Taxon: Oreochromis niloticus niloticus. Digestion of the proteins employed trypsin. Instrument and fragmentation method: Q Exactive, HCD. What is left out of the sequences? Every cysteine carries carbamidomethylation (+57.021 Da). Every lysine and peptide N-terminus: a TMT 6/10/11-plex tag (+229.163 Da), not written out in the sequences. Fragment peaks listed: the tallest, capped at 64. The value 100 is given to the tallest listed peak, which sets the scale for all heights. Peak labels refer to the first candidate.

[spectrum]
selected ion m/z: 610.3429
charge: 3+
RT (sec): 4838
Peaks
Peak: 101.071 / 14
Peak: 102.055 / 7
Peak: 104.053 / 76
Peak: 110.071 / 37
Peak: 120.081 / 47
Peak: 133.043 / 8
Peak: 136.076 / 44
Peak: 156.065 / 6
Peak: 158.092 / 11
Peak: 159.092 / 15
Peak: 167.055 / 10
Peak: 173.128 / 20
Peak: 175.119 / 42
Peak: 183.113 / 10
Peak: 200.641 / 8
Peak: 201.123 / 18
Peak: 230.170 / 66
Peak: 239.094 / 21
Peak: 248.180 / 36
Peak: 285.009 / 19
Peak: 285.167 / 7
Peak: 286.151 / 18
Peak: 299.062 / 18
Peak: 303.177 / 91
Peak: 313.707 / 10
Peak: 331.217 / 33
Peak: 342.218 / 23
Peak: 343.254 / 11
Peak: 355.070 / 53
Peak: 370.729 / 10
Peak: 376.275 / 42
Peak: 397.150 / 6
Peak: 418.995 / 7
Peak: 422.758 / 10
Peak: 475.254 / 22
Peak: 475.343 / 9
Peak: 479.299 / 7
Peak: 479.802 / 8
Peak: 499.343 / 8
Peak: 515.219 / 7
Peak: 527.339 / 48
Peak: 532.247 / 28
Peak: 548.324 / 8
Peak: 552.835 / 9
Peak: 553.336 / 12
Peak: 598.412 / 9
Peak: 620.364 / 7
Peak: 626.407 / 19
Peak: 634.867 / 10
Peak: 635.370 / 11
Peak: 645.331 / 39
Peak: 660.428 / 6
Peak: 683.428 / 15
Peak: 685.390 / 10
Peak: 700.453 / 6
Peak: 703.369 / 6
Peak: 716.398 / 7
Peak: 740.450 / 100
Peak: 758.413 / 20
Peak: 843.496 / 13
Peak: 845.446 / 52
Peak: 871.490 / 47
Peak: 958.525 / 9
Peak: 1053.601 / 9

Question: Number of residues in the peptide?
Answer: Its length is 15 residues.

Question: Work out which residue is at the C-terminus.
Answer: It is arginine (R).

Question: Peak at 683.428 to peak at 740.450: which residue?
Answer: It works out to 57.022, which fits glycine (G) (residue mass 57.021).

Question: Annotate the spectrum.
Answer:
  175.119 y1+ +R
  303.177 y2+ +Q
  532.247 y4+ +ND
  645.331 y5+ +I
  758.413 y6+ +L
  845.446 y7+ +S
  958.525 y8+ +L
  331.217 b1+ +T
  527.339 b3+ +PV
  626.407 b4+ +V
  683.428 b5+ +G
  740.450 b6+ +G
  871.490 b7+ +M
  158.092 y1-NH3+
  285.167 y2-H2O+
  286.151 y2-NH3+
  515.219 y4-NH3+
  1053.601 b9-H2O+
  499.343 a3+
  598.412 a4+
  843.496 a7+
  173.128 int(LS-CO)
  183.113 int(LS-H2O)
  201.123 int(LS)
  101.071 Imm-Q
  104.053 Imm-M
  230.170 intact tag

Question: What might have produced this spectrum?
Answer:
#1 TPVVGGMLSLINDQR (99%)

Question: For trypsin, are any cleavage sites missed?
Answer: None were missed.

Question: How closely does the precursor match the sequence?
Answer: The error is -0.6 ppm relative to the theoretical m/z of 610.3433.

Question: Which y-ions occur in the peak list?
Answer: y1, y2, y4, y5, y6, y7 and y8.

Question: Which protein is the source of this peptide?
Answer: Tripeptidyl-peptidase 1 (TPP1, A0A669D741), residues 478 to 492.